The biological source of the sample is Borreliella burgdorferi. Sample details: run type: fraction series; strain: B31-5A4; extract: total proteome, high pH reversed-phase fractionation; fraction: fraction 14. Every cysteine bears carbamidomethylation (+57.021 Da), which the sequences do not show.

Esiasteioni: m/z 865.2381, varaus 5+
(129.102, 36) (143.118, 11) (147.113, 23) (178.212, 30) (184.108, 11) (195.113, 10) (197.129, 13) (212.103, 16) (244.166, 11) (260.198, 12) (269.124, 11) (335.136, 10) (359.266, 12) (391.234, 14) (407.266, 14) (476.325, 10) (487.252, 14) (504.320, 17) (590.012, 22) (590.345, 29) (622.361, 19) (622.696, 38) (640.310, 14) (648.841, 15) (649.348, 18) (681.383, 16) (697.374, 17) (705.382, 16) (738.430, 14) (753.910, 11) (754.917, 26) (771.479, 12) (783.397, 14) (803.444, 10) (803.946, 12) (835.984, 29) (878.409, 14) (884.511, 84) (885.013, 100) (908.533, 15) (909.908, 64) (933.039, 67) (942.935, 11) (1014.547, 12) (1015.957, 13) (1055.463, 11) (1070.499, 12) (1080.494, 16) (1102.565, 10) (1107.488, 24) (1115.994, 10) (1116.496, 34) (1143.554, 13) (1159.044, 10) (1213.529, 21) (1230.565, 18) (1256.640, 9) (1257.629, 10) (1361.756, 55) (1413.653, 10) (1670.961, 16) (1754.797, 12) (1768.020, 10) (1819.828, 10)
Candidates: no reliable match